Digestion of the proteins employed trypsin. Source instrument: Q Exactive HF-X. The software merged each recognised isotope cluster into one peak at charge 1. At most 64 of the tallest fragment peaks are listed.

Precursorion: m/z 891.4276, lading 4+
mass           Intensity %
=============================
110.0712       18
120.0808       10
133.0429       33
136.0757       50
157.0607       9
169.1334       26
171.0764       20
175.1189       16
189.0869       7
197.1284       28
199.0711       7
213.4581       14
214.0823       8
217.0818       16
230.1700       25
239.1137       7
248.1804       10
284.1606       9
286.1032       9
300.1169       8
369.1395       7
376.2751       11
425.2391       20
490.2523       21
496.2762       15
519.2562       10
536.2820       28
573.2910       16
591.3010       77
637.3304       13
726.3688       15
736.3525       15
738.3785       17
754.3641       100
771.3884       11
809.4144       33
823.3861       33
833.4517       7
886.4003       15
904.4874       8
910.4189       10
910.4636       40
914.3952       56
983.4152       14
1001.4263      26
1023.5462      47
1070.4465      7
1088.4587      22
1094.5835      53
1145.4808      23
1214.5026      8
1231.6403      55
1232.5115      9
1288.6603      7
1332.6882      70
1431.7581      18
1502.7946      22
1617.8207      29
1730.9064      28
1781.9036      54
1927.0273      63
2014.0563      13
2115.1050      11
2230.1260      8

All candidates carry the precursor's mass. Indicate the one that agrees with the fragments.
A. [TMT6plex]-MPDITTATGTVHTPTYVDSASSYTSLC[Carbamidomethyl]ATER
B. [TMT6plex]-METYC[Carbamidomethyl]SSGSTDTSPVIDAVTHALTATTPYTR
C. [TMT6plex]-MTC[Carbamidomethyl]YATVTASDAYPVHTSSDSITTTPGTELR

Option B.

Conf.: confident
Matched peaks:
175.1189  y1
536.2820  y4
637.3304  y5
738.3785  y6
809.4144  y7
910.4636  y8
1023.5462  y9
1094.5835  y10
1231.6403  y11
1332.6882  y12
1431.7581  y13
1502.7946  y14
1617.8207  y15
1730.9064  y16
1927.0273  y18
2014.0563  y19
2115.1050  y20
2230.1260  y21
490.2523  b2
591.3010  b3
754.3641  b4
914.3952  b5
1001.4263  b6
1088.4587  b7
1145.4808  b8
1232.5115  b9
519.2562  y4-17
573.2910  b3-18
736.3525  b4-18
983.4152  b6-18
1070.4465  b7-18
1214.5026  b9-18
726.3688  a4
886.4003  a5
169.1334  int PV-28
171.0764  int ST-18
189.0869  int ST
197.1284  int PV
199.0711  int TD-18
217.0818  int TD
239.1137  int TH
284.1606  int SPV
425.2391  int PVID
496.2762  int PVIDA
110.0712  imm. H
133.0429  imm. C(cam)
136.0757  imm. Y
230.1700  tag ion